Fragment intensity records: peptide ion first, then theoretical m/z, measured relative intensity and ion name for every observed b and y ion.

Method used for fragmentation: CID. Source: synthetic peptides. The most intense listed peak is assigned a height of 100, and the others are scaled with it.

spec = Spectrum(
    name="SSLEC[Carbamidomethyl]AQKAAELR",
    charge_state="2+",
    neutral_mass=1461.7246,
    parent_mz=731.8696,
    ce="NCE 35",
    ms2=[(559.320, 100, "y5"), (1046.494, 36, "b10"), (1175.536, 34, "b11"), (288.155, 33, "b3"), (886.510, 30, "y8"), (687.415, 29, "y6"), (523.750, 28, "b10(2+)"), (644.814, 28, "b12(2+)"), (815.473, 25, "y7"), (488.283, 19, "y4"), (688.354, 18, "y12(2+)"), (588.272, 16, "b11(2+)"), (577.229, 14, "b5"), (975.456, 11, "b9"), (417.198, 10, "b4"), (776.324, 5, "b7"), (1288.668, 5, "y11"), (648.266, 4, "b6"), (904.419, 3, "b8"), (443.759, 1, "y8(2+)")]
)

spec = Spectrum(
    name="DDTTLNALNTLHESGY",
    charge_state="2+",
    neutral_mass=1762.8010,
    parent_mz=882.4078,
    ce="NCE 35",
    ms2=[(920.411, 100, "y8"), (1218.575, 81, "y11"), (1033.495, 67, "y9"), (806.368, 58, "y7"), (592.236, 54, "y5"), (1104.532, 46, "y10"), (763.360, 44, "b14(2+)"), (844.405, 37, "b8"), (731.321, 35, "b7"), (791.871, 28, "b15(2+)"), (719.844, 26, "b13(2+)"), (705.320, 23, "y6"), (1172.579, 19, "b11"), (958.448, 18, "b9"), (1331.659, 17, "y12"), (546.241, 16, "b5"), (1309.638, 14, "b12"), (1059.495, 13, "b10"), (660.284, 11, "b6"), (1525.713, 11, "b14"), (1438.681, 10, "b13"), (716.857, 9, "y13(2+)"), (767.381, 8, "y14(2+)"), (1432.707, 6, "y13"), (455.177, 5, "y4"), (433.157, 4, "b4"), (666.333, 4, "y12(2+)"), (326.135, 3, "y3"), (1582.734, 3, "b15"), (332.109, 2, "b3"), (824.894, 2, "y15(2+)"), (609.791, 1, "y11(2+)"), (655.323, 1, "b12(2+)")]
)

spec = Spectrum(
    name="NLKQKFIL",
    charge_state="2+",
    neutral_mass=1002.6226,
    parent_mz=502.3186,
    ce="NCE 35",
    ms2=[(436.771, 100, "b7(2+)"), (776.503, 45, "y6"), (388.755, 31, "y6(2+)"), (484.288, 28, "b4"), (380.229, 25, "b6(2+)"), (759.451, 23, "b6"), (648.408, 22, "y5"), (228.134, 19, "b2"), (245.186, 18, "y2"), (612.383, 17, "b5"), (445.297, 12, "y7(2+)"), (520.349, 6, "y4"), (872.535, 6, "b7"), (356.229, 4, "b3"), (392.254, 4, "y3"), (242.648, 1, "b4(2+)")]
)

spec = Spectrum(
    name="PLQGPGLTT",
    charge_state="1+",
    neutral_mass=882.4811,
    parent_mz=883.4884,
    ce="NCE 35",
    ms2=[(764.430, 100, "b8"), (663.382, 98, "b7"), (545.293, 69, "y6"), (488.271, 47, "y5"), (673.352, 45, "y7"), (550.298, 9, "b6"), (786.436, 9, "y8"), (339.203, 6, "b3"), (391.219, 6, "y4"), (396.224, 5, "b4"), (493.277, 5, "b5"), (334.197, 2, "y3")]
)

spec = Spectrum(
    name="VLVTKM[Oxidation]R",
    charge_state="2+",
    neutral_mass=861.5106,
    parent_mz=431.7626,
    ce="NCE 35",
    ms2=[(325.686, 100, "y5(2+)"), (650.365, 100, "y5"), (551.297, 75, "y4"), (213.160, 55, "b2"), (382.228, 47, "y6(2+)"), (413.276, 39, "b4"), (175.119, 27, "y1"), (450.249, 20, "y3"), (688.406, 18, "b6"), (322.154, 16, "y2"), (276.152, 8, "y4(2+)"), (312.228, 8, "b3"), (541.371, 4, "b5"), (763.449, 4, "y6"), (344.707, 2, "b6(2+)")]
)

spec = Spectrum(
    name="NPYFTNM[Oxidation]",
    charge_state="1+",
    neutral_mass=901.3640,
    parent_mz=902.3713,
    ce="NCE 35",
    ms2=[(788.328, 100, "y6"), (528.212, 84, "y4"), (522.235, 60, "b4"), (691.276, 56, "y5"), (623.282, 45, "b5"), (737.325, 37, "b6"), (375.166, 30, "b3"), (381.144, 26, "y3"), (280.096, 10, "y2")]
)

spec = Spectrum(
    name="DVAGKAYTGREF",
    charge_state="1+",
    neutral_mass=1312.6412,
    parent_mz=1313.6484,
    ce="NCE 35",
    ms2=[(1198.621, 100, "y11"), (1148.569, 12, "b11"), (1019.527, 8, "b10"), (843.400, 3, "y7"), (971.495, 3, "y8"), (1028.516, 3, "y9"), (1099.553, 3, "y10"), (542.293, 2, "b6"), (772.362, 2, "y6"), (705.357, 1, "b7")]
)